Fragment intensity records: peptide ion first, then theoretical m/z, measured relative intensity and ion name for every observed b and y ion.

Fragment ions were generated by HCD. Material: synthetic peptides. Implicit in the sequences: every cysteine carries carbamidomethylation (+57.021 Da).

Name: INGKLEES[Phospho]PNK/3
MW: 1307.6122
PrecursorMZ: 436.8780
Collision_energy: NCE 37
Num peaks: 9
131.0815 7 y2 2+
147.1128 69 y1
228.1343 7 b2
261.1557 36 y2
358.2085 100 y3
392.1497 10 y6 2+
413.2507 40 b4
541.2499 12 y9 2+
896.3761 17 y7

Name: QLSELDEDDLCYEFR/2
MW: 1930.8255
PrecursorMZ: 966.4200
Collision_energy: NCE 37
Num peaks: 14
175.1190 44 y1
242.1499 35 b2
322.1874 72 y2
329.1819 8 b3
451.2299 12 y3
614.2933 23 y4
774.3239 34 y5
887.4080 100 y6
1002.4349 61 y7
1117.4619 40 y8
1246.5045 52 y9
1361.5314 81 y10
1474.6155 33 y11
1690.6901 31 y13

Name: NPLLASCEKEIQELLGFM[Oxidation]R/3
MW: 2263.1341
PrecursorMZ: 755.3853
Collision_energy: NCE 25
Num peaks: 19
325.1870 31 b3
438.2711 24 b4
469.2228 13 y3
509.3082 12 b5
526.2442 75 y4
639.3283 53 y5
692.3505 17 b12 2+
752.4124 16 y6
756.8718 69 b13 2+
813.4138 30 b14 2+
869.9558 20 b15 2+
878.4238 70 y14 2+
881.4550 21 y7
913.9424 100 y15 2+
970.4844 70 y16 2+
1009.5135 26 y8
1027.0265 24 y17 2+
1122.5975 15 y9
1142.5510 27 b10

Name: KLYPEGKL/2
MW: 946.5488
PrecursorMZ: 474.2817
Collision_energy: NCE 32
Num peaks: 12
132.1019 11 y1
242.1863 13 b2
260.1969 13 y2
317.2183 26 y3
405.2496 25 b3
446.2609 6 y4
543.3137 100 y5
631.3450 9 b5
688.3665 23 b6
706.3770 77 y6
816.4614 8 b7
819.4611 15 y7

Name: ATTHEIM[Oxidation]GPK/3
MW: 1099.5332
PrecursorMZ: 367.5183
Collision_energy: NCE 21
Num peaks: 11
173.0921 14 b2
244.1656 2 y2
301.1870 8 y3
414.2076 47 y7 2+
448.2224 7 y4
464.7315 86 y8 2+
515.2553 100 y9 2+
540.2413 2 b5
561.3065 6 y5
690.3491 19 y6
827.4080 6 y7

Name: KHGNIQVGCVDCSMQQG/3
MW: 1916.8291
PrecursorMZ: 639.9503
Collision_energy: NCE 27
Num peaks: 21
204.0979 48 y2
266.1612 5 b2
275.6584 2 b5 2+
332.1565 10 y3
339.6877 15 b6 2+
389.2219 15 b7 2+
417.7327 5 b8 2+
437.2256 2 b4
497.7480 15 b9 2+
547.2822 15 b10 2+
550.3096 9 b5
604.7957 26 b11 2+
678.3682 14 b6
684.8110 27 b12 2+
728.3270 100 b13 2+
793.8472 57 b14 2+
834.4581 4 b8
857.8765 68 b15 2+
994.4887 4 b9
1093.5571 6 b10
1208.5841 4 b11

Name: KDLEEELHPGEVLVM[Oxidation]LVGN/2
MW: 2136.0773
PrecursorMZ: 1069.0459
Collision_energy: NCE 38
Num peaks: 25
133.0608 13 y1
190.0822 16 y2
244.1292 19 b2
289.1506 7 y3
357.2133 13 b3
402.2347 2 y4
486.2558 8 b4
546.2720 2 b9 2+
549.2701 2 y5
574.7828 9 b10 2+
615.2985 10 b5
639.3041 100 b11 2+
688.8383 94 b12 2+
744.3410 14 b6
745.3803 52 b13 2+
794.9145 20 b14 2+
857.4251 24 b7
868.4322 5 b15 2+
974.5084 2 b17 2+
994.4840 75 b8
1091.5367 2 b9
1148.5582 3 b10
1277.6008 7 b11
1376.6692 6 b12
1489.7533 3 b13

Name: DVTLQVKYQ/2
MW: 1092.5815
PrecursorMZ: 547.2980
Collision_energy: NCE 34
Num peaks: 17
147.0764 36 y1
215.1026 100 b2
310.1397 54 y2
316.1503 81 b3
333.1845 7 y5 2+
389.7265 8 y6 2+
429.2344 7 b4
438.2347 91 y3
440.2504 2 y7 2+
474.2635 5 b8 2+
537.3031 76 y4
557.2930 6 b5
656.3614 5 b6
665.3617 68 y5
778.4457 25 y6
879.4935 25 y7
947.5197 4 b8

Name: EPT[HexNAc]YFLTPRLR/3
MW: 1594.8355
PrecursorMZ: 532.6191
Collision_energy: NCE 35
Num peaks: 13
175.1190 100 y1
227.1026 11 b2
271.1821 16 y4 2+
288.2030 21 y2
321.7059 18 y5 2+
378.2480 23 y6 2+
451.7822 93 y7 2+
533.3138 77 y8 2+
541.3569 58 y4
642.4045 54 y5
755.4886 63 y6
902.5571 66 y7
1065.6204 27 y8

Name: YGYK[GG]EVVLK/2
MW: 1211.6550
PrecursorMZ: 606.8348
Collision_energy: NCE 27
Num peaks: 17
147.1128 77 y1
221.0921 24 b2
260.1969 60 y2
359.2653 30 y3
415.2607 7 y6 2+
458.3337 19 y4
496.7924 100 y7 2+
525.3031 61 y8 2+
587.3763 57 y5
626.2933 16 b4
755.3359 14 b5
829.5142 59 y6
854.4043 39 b6
953.4727 50 b7
992.5775 37 y7
1049.5990 69 y8
1066.5568 37 b8

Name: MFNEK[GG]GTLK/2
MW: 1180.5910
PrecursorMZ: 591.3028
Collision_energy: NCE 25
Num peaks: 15
147.1128 20 y1
260.1969 6 y2
279.1162 31 b2
361.2445 3 y3
393.1591 7 b3
418.2660 20 y4
452.2484 20 y7 2+
522.2017 6 b4
525.7825 37 y8 2+
660.4039 14 y5
764.3396 8 b5
789.4465 17 y6
903.4894 100 y7
1035.4928 10 b8
1050.5579 27 y8

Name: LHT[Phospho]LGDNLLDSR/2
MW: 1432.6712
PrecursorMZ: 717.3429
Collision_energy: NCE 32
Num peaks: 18
175.1190 4 y1
251.1503 100 b2
262.1510 54 y2
377.1779 6 y3
432.1643 9 b3
490.2620 4 y4
545.2484 2 b4
602.2698 1 b5
603.3461 3 y5
660.8008 27 y11 2+
831.3397 1 b7
832.4159 7 y7
889.4374 50 y8
944.4237 2 b8
1002.5214 39 y9
1057.5078 2 b9
1172.5348 3 b10
1183.5354 7 y10